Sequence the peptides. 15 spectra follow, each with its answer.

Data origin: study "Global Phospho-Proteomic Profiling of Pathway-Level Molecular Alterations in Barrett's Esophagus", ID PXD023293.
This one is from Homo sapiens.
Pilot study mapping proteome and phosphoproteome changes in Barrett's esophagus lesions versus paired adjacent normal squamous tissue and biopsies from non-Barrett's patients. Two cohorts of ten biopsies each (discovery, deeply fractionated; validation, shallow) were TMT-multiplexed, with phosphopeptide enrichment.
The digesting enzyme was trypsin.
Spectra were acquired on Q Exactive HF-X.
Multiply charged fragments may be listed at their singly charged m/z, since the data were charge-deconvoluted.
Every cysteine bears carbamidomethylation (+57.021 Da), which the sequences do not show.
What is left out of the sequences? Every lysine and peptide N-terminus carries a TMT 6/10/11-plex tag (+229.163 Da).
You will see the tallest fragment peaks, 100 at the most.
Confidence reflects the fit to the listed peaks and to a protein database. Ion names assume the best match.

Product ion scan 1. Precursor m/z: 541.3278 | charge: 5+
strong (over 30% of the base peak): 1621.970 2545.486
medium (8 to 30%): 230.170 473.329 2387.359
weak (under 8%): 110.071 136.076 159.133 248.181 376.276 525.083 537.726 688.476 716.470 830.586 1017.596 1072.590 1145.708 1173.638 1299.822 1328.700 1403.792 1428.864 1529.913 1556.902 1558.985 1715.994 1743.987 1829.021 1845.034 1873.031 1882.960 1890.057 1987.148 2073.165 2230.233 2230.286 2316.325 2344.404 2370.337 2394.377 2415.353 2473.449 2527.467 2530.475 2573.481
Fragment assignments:
| m/z | ion |
|---|---|
| 376.276 | y1 |
| 473.329 | y2 |
| 830.586 | y3 |
| 1145.708 | y5 |
| 1403.792 | y7 |
| 1987.148 | y10 |
| 2344.404 | y11 |
| 716.470 | b2 |
| 1299.822 | b5 |
| 1428.864 | b6 |
| 1743.987 | b8 |
| 1873.031 | b9 |
| 2230.286 | b10 |
| 688.476 | a2 |
| 1715.994 | a8 |
| 1845.034 | a9 |
| 537.726 | p-18^5+ |
| 230.170 | tag ion |
Likeliest peptide: EKPKEEEWEKPK, 90%
Calculated monoisotopic mass: 2701.6029 Da
Error: -0.1 ppm
Source protein: Serrate RNA effector molecule homolog (SRRT, Q9BXP5)
Location: 394-405

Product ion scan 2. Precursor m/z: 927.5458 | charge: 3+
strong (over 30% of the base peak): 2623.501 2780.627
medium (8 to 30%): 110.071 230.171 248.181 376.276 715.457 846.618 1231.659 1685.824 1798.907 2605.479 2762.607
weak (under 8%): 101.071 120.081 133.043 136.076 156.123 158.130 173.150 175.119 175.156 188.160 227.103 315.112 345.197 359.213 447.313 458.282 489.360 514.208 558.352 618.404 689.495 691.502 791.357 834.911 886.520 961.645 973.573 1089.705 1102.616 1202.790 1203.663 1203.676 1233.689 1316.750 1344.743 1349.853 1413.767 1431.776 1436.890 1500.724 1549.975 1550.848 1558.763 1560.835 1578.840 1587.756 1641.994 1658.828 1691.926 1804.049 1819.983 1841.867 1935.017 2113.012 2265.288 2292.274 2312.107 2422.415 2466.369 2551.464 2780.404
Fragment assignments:
| m/z | ion |
|---|---|
| 376.276 | y1 |
| 489.360 | y2 |
| 846.618 | y3 |
| 961.645 | y4 |
| 1089.705 | y5 |
| 1202.790 | y6 |
| 1349.853 | y7 |
| 1436.890 | y8 |
| 1549.975 | y9 |
| 2422.415 | y14 |
| 359.213 | b1 |
| 973.573 | b4 |
| 1102.616 | b5 |
| 1231.659 | b6 |
| 1344.743 | b7 |
| 1431.776 | b8 |
| 1578.840 | b9 |
| 1691.926 | b10 |
| 1819.983 | b11 |
| 1935.017 | b12 |
| 2292.274 | b13 |
| 1413.767 | b8-18 |
| 1560.835 | b9-18 |
| 1203.663 | a6 |
| 1316.750 | a7 |
| 1550.848 | a9 |
| 2780.627 | p |
| 101.071 | immonium Q |
| 120.081 | immonium F |
| 230.171 | tag ion |
Likeliest peptide: EKQEEELSFLQDKLK, 99%
Calculated monoisotopic mass: 2779.6143 Da
Error: +0.5 ppm
Source protein: Periplakin (PPL, O60437)
Location: 1085-1099

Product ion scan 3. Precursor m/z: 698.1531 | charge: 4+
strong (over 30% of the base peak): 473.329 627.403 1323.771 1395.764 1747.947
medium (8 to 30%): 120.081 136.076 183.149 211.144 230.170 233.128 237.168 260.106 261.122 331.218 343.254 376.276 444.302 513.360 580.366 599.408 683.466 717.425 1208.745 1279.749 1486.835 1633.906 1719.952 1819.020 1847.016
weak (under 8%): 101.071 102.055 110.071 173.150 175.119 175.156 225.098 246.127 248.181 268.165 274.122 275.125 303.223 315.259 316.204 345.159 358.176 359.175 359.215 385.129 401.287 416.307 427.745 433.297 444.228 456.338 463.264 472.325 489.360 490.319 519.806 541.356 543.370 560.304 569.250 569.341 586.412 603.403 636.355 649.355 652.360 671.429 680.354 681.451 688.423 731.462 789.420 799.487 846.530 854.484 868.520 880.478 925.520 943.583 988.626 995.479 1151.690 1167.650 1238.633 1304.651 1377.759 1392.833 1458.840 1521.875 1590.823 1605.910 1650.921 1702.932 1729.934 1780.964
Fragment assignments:
| m/z | ion |
|---|---|
| 376.276 | y1 |
| 473.329 | y2 |
| 237.168 | y2^2+ |
| 586.412 | y3 |
| 683.466 | y4 |
| 846.530 | y5 |
| 943.583 | y6 |
| 331.218 | b1 |
| 444.302 | b2 |
| 541.356 | b3 |
| 688.423 | b4 |
| 1208.745 | b6 |
| 1323.771 | b7 |
| 1486.835 | b8 |
| 1633.906 | b9 |
| 1747.947 | b10 |
| 1847.016 | b11 |
| 1729.934 | b10-18 |
| 303.223 | a1 |
| 416.307 | a2 |
| 513.360 | a3 |
| 1458.840 | a8 |
| 1605.910 | a9 |
| 1719.952 | a10 |
| 1819.020 | a11 |
| 183.149 | internal LP-28 |
| 211.144 | internal LP |
| 233.128 | internal PY-28 |
| 261.122 | internal PY |
| 358.176 | internal PYP |
| 636.355 | internal YKD |
| 880.478 | internal PFYKD |
| 120.081 | immonium F |
| 136.076 | immonium Y |
| 230.170 | tag ion |
Likeliest peptide: TLPFYKDYFNVPYPLPK, 99%
Calculated monoisotopic mass: 2788.5812 Da
Error: +0.7 ppm

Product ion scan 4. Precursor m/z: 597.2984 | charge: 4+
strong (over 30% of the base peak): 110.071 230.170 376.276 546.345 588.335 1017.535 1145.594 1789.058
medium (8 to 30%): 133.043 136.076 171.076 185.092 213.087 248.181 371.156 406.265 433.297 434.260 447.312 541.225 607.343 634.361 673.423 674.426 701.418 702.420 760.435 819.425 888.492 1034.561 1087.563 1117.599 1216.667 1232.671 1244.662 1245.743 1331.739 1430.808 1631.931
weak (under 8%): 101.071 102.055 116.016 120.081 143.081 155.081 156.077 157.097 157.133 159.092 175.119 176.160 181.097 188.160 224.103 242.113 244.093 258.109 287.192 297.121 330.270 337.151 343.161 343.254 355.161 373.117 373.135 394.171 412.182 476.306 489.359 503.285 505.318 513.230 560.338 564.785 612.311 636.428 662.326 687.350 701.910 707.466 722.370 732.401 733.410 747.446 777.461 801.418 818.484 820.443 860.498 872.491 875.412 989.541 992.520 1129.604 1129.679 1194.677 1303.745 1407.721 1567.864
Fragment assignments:
| m/z | ion |
|---|---|
| 376.276 | y1 |
| 447.312 | y2 |
| 607.343 | y3 |
| 722.370 | y4 |
| 819.425 | y5 |
| 476.306 | b2 |
| 760.435 | b4 |
| 888.492 | b5 |
| 1017.535 | b6 |
| 1145.594 | b7 |
| 1244.662 | b8 |
| 1407.721 | b9 |
| 801.418 | y5-18 |
| 564.785 | b7-17^2+ |
| 860.498 | a5 |
| 989.541 | a6 |
| 1117.599 | a7 |
| 1216.667 | a8 |
| 373.117 | internal CPD |
| 101.071 | immonium Q |
| 102.055 | immonium E |
| 110.071 | immonium H |
| 120.081 | immonium F |
| 133.043 | immonium C(cam) |
| 136.076 | immonium Y |
| 230.170 | tag ion |
Likeliest peptide: FVFHQEQVYCPDCAK, 99%
Calculated monoisotopic mass: 2385.1652 Da
Error: -0.3 ppm

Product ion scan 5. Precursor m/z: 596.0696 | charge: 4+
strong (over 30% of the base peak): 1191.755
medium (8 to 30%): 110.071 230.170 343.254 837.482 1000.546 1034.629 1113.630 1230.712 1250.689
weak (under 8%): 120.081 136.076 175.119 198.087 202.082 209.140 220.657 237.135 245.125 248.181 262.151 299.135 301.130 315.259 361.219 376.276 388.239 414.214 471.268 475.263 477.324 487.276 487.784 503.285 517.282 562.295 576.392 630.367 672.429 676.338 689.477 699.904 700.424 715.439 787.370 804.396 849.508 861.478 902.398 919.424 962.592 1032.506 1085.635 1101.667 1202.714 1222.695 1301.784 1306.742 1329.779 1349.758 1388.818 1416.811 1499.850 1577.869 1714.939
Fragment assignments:
| m/z | ion |
|---|---|
| 175.119 | y1 |
| 262.151 | y2 |
| 361.219 | y3 |
| 475.263 | y4 |
| 562.295 | y5 |
| 676.338 | y6 |
| 804.396 | y7 |
| 919.424 | y8 |
| 1032.506 | y9 |
| 343.254 | b1 |
| 700.424 | b4 |
| 837.482 | b5 |
| 1000.546 | b6 |
| 1113.630 | b7 |
| 1250.689 | b8 |
| 1349.758 | b9 |
| 1577.869 | b11 |
| 245.125 | y2-17 |
| 787.370 | y7-17 |
| 902.398 | y8-17 |
| 315.259 | a1 |
| 672.429 | a4 |
| 1085.635 | a7 |
| 1222.695 | a8 |
| 414.214 | internal HYI |
| 110.071 | immonium H |
| 136.076 | immonium Y |
| 230.170 | tag ion |
Likeliest peptide: IPPYHYIHVLDQNSNVSR, 99%
Calculated monoisotopic mass: 2380.2491 Da
Error: +0.1 ppm
Source protein: Major vault protein (MVP, Q14764)
Location: 10-27

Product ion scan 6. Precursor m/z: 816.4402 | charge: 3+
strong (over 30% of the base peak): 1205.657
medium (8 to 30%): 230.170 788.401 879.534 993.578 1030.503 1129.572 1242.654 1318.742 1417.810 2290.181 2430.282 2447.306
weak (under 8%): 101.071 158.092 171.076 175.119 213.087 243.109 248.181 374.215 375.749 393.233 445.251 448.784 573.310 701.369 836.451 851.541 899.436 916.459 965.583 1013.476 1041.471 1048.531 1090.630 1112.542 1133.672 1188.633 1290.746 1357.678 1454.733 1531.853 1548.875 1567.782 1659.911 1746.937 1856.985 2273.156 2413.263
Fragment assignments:
| m/z | ion |
|---|---|
| 175.119 | y1 |
| 374.215 | y3 |
| 445.251 | y4 |
| 573.310 | y5 |
| 701.369 | y6 |
| 788.401 | y7 |
| 916.459 | y8 |
| 1030.503 | y9 |
| 1129.572 | y10 |
| 1242.654 | y11 |
| 1357.678 | y12 |
| 1454.733 | y13 |
| 393.233 | b1 |
| 375.749 | b2^2+ |
| 879.534 | b3 |
| 993.578 | b4 |
| 1090.630 | b5 |
| 1205.657 | b6 |
| 1318.742 | b7 |
| 1417.810 | b8 |
| 1531.853 | b9 |
| 1659.911 | b10 |
| 1746.937 | b11 |
| 158.092 | y1-17 |
| 899.436 | y8-17 |
| 1013.476 | y9-17 |
| 1112.542 | y10-17 |
| 1188.633 | b6-17 |
| 1856.985 | b12-18 |
| 851.541 | a3 |
| 965.583 | a4 |
| 1290.746 | a7 |
| 2447.306 | p |
| 213.087 | internal PD |
| 243.109 | internal NQ |
| 101.071 | immonium Q |
| 230.170 | tag ion |
Likeliest peptide: YKENPDIVNQSQQAQAR, 99%
Calculated monoisotopic mass: 2446.2970 Da
Error: +0.7 ppm
Source protein: E3 ubiquitin-protein ligase ARIH2 (ARIH2, O95376)
Location: 343-359

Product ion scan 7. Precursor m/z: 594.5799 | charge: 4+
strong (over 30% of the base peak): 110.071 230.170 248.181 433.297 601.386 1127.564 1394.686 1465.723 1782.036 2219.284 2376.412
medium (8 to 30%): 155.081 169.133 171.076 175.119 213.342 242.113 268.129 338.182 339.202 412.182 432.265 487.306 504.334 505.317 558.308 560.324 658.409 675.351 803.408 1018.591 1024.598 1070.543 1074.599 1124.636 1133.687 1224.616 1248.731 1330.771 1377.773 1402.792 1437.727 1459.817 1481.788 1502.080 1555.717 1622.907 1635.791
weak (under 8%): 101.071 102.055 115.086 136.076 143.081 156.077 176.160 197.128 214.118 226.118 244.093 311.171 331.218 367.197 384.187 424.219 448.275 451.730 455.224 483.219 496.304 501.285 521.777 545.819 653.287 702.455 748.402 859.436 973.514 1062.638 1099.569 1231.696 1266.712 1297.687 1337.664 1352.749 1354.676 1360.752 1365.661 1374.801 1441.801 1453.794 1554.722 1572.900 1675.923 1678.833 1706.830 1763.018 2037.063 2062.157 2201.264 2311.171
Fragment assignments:
| m/z | ion |
|---|---|
| 505.317 | y2 |
| 748.402 | y4 |
| 973.514 | y6 |
| 1330.771 | y7 |
| 1459.817 | y8 |
| 1572.900 | y9 |
| 331.218 | b1 |
| 432.265 | b2 |
| 560.324 | b3 |
| 675.351 | b4 |
| 803.408 | b5 |
| 1402.792 | b8 |
| 487.306 | y2-18 |
| 859.436 | y5-17 |
| 1441.801 | y8-18 |
| 1374.801 | a8 |
| 101.071 | immonium Q |
| 102.055 | immonium E |
| 230.170 | tag ion |
Likeliest peptide: TTQDQLEKPQNEEK, 90%
Calculated monoisotopic mass: 2374.2949 Da
Error: -1.8 ppm
Source protein: cAMP-dependent protein kinase inhibitor beta (PKIB, Q9C010)
Location: 65-78

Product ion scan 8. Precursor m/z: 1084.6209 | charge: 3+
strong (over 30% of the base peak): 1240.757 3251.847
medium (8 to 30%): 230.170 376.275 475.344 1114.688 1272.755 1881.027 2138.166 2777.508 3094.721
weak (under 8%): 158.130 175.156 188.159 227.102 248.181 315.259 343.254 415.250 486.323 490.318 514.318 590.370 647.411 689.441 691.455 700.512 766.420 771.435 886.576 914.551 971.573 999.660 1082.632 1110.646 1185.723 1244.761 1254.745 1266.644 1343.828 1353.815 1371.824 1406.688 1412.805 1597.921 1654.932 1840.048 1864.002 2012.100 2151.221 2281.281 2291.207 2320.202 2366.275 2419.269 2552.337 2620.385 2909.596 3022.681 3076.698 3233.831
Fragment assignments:
| m/z | ion |
|---|---|
| 376.275 | y1 |
| 475.344 | y2 |
| 590.370 | y3 |
| 689.441 | y4 |
| 914.551 | y6 |
| 971.573 | y7 |
| 1240.757 | y9 |
| 1412.805 | y11 |
| 771.435 | y12^2+ |
| 1654.932 | y13 |
| 1881.027 | y15 |
| 2138.166 | y18 |
| 2366.275 | y20 |
| 2552.337 | y22 |
| 2909.596 | y23 |
| 343.254 | b1 |
| 700.512 | b2 |
| 886.576 | b4 |
| 999.660 | b5 |
| 1114.688 | b6 |
| 1185.723 | b7 |
| 1272.755 | b8 |
| 1371.824 | b9 |
| 1597.921 | b11 |
| 1840.048 | b13 |
| 2012.100 | b15 |
| 2281.281 | b17 |
| 2777.508 | b22 |
| 1110.646 | y8-17 |
| 1864.002 | y15-17 |
| 1254.745 | b8-18 |
| 1353.815 | b9-18 |
| 315.259 | a1 |
| 1244.761 | a8 |
| 1343.828 | a9 |
| 3251.847 | p |
| 227.102 | internal PE |
| 230.170 | tag ion |
Likeliest peptide: LKGEIDASVPELEGDLRGPQVDVK, 99%
Calculated monoisotopic mass: 3250.8381 Da
Error: +0.8 ppm
Source protein: Neuroblast differentiation-associated protein AHNAK (AHNAK, Q09666)
Location: 1795-1818

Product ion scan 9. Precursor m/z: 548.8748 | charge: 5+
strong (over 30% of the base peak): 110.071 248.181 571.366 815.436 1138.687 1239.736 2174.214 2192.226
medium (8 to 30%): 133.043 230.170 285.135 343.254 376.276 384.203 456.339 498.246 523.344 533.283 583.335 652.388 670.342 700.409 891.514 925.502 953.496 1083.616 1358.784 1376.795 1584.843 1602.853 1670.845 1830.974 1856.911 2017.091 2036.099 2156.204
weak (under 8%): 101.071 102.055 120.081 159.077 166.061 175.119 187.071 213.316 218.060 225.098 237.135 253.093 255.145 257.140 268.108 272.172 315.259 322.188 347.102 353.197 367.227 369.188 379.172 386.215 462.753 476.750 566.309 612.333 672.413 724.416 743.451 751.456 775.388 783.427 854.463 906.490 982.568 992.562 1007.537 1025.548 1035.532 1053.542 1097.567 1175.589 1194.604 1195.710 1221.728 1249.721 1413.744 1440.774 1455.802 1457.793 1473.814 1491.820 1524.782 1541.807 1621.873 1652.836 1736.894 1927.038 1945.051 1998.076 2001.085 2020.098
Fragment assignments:
| m/z | ion |
|---|---|
| 175.119 | y1 |
| 272.172 | y2 |
| 386.215 | y3 |
| 533.283 | y4 |
| 670.342 | y5 |
| 783.427 | y6 |
| 854.463 | y7 |
| 925.502 | y8 |
| 255.145 | y2-17 |
| 369.188 | y3-17 |
| 101.071 | immonium Q |
| 102.055 | immonium E |
| 110.071 | immonium H |
| 120.081 | immonium F |
| 133.043 | immonium C(cam) |
| 230.170 | tag ion |
Likeliest peptide: FHVNLLCGEEQGSDAALHFNPR, 90%
Calculated monoisotopic mass: 2739.3390 Da
Error: -0.5 ppm
Source protein: Galectin-7 (LGALS7, P47929)
Location: 33-54

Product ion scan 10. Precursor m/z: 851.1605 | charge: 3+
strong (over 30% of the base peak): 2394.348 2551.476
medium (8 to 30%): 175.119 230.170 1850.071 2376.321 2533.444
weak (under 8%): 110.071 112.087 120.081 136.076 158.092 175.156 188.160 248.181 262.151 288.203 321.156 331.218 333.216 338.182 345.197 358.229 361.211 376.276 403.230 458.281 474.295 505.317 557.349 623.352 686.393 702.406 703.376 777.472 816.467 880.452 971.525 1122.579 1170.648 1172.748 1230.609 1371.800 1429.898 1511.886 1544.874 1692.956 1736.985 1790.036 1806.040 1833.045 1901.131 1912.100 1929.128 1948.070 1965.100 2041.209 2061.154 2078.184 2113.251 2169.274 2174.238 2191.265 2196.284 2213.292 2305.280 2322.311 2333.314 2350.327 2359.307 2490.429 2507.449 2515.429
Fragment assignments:
| m/z | ion |
|---|---|
| 175.119 | y1 |
| 338.182 | y2 |
| 623.352 | y5 |
| 880.452 | y7 |
| 1122.579 | y9 |
| 1736.985 | y12 |
| 1850.071 | y13 |
| 1965.100 | y14 |
| 2078.184 | y15 |
| 2191.265 | y16 |
| 361.211 | b1 |
| 474.295 | b2 |
| 702.406 | b4 |
| 1172.748 | b6 |
| 1429.898 | b8 |
| 1929.128 | b12 |
| 2113.251 | b14 |
| 158.092 | y1-17 |
| 321.156 | y2-17 |
| 1833.045 | y13-17 |
| 1948.070 | y14-17 |
| 2061.154 | y15-17 |
| 2174.238 | y16-17 |
| 1912.100 | b12-17 |
| 2196.284 | b15-18 |
| 333.216 | a1 |
| 1901.131 | a12 |
| 2551.476 | p |
| 112.087 | immonium R-17 |
| 136.076 | immonium Y |
| 230.170 | tag ion |
Likeliest peptide: MLLDIKTRLEQEIATYR, 99%
Calculated monoisotopic mass: 2550.4609 Da
Error: -0.5 ppm

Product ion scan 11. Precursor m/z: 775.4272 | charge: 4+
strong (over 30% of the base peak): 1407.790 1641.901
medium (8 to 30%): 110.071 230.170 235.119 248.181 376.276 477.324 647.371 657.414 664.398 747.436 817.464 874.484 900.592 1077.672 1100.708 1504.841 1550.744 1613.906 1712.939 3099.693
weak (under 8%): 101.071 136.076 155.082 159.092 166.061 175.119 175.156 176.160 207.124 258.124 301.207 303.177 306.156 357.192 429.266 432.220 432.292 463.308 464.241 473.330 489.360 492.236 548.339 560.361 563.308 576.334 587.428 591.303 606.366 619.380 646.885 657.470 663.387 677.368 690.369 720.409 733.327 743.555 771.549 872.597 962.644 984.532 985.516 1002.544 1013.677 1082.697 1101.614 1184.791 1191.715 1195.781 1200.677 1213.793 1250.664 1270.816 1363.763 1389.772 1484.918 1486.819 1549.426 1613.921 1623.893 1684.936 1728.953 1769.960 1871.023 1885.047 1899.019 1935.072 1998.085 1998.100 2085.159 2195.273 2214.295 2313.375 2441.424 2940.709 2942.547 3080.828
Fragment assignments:
| m/z | ion |
|---|---|
| 376.276 | y1 |
| 477.324 | y2 |
| 606.366 | y3 |
| 663.387 | y4 |
| 720.409 | y5 |
| 817.464 | y6 |
| 874.484 | y7 |
| 1002.544 | y8 |
| 1101.614 | y9 |
| 1200.677 | y10 |
| 677.368 | y21^4+ |
| 432.292 | b3^2+ |
| 962.644 | b4 |
| 1077.672 | b5 |
| 1191.715 | b6 |
| 646.885 | b7^2+ |
| 1407.790 | b8 |
| 1504.841 | b9 |
| 1641.901 | b10 |
| 1712.939 | b11 |
| 1899.019 | b12 |
| 1998.085 | b13 |
| 984.532 | y8-18 |
| 985.516 | y8-17 |
| 1389.772 | b8-18 |
| 1486.819 | b9-18 |
| 1623.893 | b10-18 |
| 1613.906 | a10 |
| 1684.936 | a11 |
| 1871.023 | a12 |
| 155.082 | internal GP |
| 207.124 | internal PH-28 |
| 235.119 | internal PH |
| 258.124 | internal AW |
| 306.156 | internal PHA |
| 357.192 | internal AWV |
| 492.236 | internal PHAW |
| 591.303 | internal PHAWV |
| 690.369 | internal PHAWVV |
| 101.071 | immonium Q |
| 110.071 | immonium H |
| 136.076 | immonium Y |
| 159.092 | immonium W |
| 230.170 | tag ion |
Likeliest peptide: YKLVDNTDPHAWVVQGPGGETK, 98%
Calculated monoisotopic mass: 3097.6805 Da
Error: -0.3 ppm
Source protein: Envoplakin (EVPL, Q92817)
Location: 437-458

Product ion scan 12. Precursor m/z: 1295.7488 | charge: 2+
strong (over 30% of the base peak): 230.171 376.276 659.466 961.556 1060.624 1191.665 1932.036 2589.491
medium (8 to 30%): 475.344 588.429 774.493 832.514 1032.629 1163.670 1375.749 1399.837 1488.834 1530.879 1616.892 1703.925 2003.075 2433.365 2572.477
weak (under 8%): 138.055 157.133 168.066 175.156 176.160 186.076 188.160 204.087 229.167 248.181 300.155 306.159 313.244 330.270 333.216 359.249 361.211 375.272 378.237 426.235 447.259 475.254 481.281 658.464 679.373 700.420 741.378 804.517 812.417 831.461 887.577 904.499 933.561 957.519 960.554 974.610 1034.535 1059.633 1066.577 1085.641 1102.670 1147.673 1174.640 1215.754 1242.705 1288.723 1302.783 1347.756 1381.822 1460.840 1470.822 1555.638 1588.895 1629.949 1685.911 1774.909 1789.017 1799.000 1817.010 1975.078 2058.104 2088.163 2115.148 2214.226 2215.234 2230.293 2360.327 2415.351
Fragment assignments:
| m/z | ion |
|---|---|
| 376.276 | y1 |
| 475.344 | y2 |
| 588.429 | y3 |
| 659.466 | y4 |
| 774.493 | y5 |
| 887.577 | y6 |
| 974.610 | y7 |
| 1102.670 | y8 |
| 1215.754 | y9 |
| 1302.783 | y10 |
| 1399.837 | y11 |
| 700.420 | y11^2+ |
| 1530.879 | y12 |
| 1629.949 | y13 |
| 2230.293 | y16 |
| 361.211 | b1 |
| 475.254 | b2 |
| 832.514 | b3 |
| 961.556 | b4 |
| 1060.624 | b5 |
| 1191.665 | b6 |
| 1288.723 | b7 |
| 1375.749 | b8 |
| 1488.834 | b9 |
| 1616.892 | b10 |
| 1703.925 | b11 |
| 1817.010 | b12 |
| 1932.036 | b13 |
| 2003.075 | b14 |
| 2215.234 | b16 |
| 359.249 | y1-17 |
| 1085.641 | y8-17 |
| 1381.822 | y11-18 |
| 1174.640 | b6-17 |
| 679.373 | b8-18^2+ |
| 1470.822 | b9-18 |
| 1685.911 | b11-18 |
| 1799.000 | b12-18 |
| 957.519 | b13-18^2+ |
| 333.216 | a1 |
| 447.259 | a2 |
| 804.517 | a3 |
| 933.561 | a4 |
| 1032.629 | a5 |
| 1163.670 | a6 |
| 1347.756 | a8 |
| 1460.840 | a9 |
| 1588.895 | a10 |
| 1789.017 | a12 |
| 1975.078 | a14 |
| 300.155 | internal LDA |
| 426.235 | internal PSIQ |
| 230.171 | tag ion |
Likeliest peptide: MNKEVMPSIQSLDALVK, 99%
Calculated monoisotopic mass: 2589.4843 Da
Error: -0.5 ppm
Source protein: Gastrokine-1 (GKN1, Q9NS71)
Location: 86-102

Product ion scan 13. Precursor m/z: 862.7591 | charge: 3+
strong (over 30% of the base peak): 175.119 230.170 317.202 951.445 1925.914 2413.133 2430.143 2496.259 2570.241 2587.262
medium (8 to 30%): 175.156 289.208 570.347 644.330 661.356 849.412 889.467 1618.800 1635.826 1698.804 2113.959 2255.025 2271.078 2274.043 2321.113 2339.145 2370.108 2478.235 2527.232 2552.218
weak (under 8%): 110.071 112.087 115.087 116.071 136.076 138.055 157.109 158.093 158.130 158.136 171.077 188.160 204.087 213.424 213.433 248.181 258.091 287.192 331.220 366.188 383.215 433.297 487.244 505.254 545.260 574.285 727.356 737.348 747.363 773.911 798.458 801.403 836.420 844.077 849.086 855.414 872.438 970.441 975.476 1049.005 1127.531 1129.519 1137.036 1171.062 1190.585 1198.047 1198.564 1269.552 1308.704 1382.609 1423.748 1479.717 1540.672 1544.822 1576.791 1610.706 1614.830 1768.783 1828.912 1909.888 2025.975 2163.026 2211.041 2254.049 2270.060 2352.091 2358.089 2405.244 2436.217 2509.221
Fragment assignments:
| m/z | ion |
|---|---|
| 175.119 | y1 |
| 331.220 | y2 |
| 661.356 | y5 |
| 889.467 | y7 |
| 1635.826 | y11 |
| 2270.060 | y16 |
| 317.202 | b1 |
| 574.285 | b3 |
| 737.348 | b4 |
| 836.420 | b5 |
| 951.445 | b6 |
| 1308.704 | b7 |
| 849.412 | b10^2+ |
| 1925.914 | b12 |
| 157.109 | y1-18 |
| 158.093 | y1-17 |
| 545.260 | y4-17 |
| 644.330 | y5-17 |
| 872.438 | y7-17 |
| 1618.800 | y11-17 |
| 289.208 | a1 |
| 487.244 | internal VACR |
| 747.363 | internal DKNC |
| 112.087 | immonium R-17 |
| 136.076 | immonium Y |
| 230.170 | tag ion |
| 2271.078 | y16 13C |
Likeliest peptide: SPCYVDKNCDLDVACRR, 99%
Calculated monoisotopic mass: 2585.2554 Da
Error: +0.0 ppm
Source protein: Aldehyde dehydrogenase, dimeric NADP-preferring (ALDH3A1, P30838)
Location: 215-231

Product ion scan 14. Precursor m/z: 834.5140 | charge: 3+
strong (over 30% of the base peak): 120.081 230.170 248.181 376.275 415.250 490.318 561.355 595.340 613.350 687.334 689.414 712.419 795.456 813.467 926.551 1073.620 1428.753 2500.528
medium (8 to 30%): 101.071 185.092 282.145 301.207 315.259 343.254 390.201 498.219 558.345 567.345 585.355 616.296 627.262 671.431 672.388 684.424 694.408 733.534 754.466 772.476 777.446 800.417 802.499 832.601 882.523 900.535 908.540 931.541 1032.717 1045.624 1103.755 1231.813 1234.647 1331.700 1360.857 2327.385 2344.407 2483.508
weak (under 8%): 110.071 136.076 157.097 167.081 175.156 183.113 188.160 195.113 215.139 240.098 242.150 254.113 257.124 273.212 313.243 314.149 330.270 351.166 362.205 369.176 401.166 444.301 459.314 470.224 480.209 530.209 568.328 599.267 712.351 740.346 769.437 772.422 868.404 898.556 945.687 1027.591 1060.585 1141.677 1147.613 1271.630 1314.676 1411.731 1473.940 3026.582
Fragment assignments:
| m/z | ion |
|---|---|
| 376.275 | y1 |
| 733.534 | y2 |
| 832.601 | y3 |
| 945.687 | y4 |
| 1032.717 | y5 |
| 1103.755 | y6 |
| 1231.813 | y7 |
| 1360.857 | y8 |
| 1473.940 | y9 |
| 343.254 | b1 |
| 444.301 | b2 |
| 558.345 | b3 |
| 671.431 | b4 |
| 772.476 | b5 |
| 900.535 | b6 |
| 1141.677 | b8 |
| 754.466 | b5-18 |
| 882.523 | b6-18 |
| 315.259 | a1 |
| 101.071 | immonium Q |
| 230.170 | tag ion |
Likeliest peptide: ITNLTQQLEQASIVKK, 90%
Calculated monoisotopic mass: 2500.5197 Da
Error: +0.2 ppm
Source protein: Desmoplakin (DSP, P15924)
Location: 1612-1627

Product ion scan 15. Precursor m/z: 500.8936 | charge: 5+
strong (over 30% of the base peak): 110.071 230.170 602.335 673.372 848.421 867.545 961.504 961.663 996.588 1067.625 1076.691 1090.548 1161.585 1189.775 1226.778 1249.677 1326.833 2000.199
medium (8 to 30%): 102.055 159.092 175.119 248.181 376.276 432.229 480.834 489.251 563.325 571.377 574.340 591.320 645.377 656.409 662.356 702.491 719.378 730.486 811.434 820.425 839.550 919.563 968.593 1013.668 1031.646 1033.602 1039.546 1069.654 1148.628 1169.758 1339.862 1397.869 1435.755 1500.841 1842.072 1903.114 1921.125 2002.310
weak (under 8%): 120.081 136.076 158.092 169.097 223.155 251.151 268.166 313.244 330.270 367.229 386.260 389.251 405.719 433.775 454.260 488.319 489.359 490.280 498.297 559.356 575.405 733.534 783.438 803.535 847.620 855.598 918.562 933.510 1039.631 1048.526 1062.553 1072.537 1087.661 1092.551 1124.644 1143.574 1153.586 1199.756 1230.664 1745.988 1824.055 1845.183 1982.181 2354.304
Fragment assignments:
| m/z | ion |
|---|---|
| 175.119 | y1 |
| 389.251 | y3 |
| 488.319 | y4 |
| 559.356 | y5 |
| 656.409 | y6 |
| 1013.668 | y7 |
| 1169.758 | y9 |
| 1226.778 | y10 |
| 1339.862 | y11 |
| 367.229 | b1 |
| 454.260 | b2 |
| 591.320 | b3 |
| 662.356 | b4 |
| 719.378 | b5 |
| 848.421 | b6 |
| 961.504 | b7 |
| 1090.548 | b8 |
| 1161.585 | b9 |
| 158.092 | y1-17 |
| 1072.537 | b8-18 |
| 1143.574 | b9-18 |
| 563.325 | a3 |
| 820.425 | a6 |
| 933.510 | a7 |
| 1062.553 | a8 |
| 268.166 | internal PAV |
| 571.377 | internal GGVK |
| 102.055 | immonium E |
| 110.071 | immonium H |
| 230.170 | tag ion |
Likeliest peptide: HSHAGELEALGGVKPAVLTR, 99%
Calculated monoisotopic mass: 2499.4327 Da
Error: -0.4 ppm
Source protein: Band 3 anion transport protein (SLC4A1, P02730)
Location: 161-180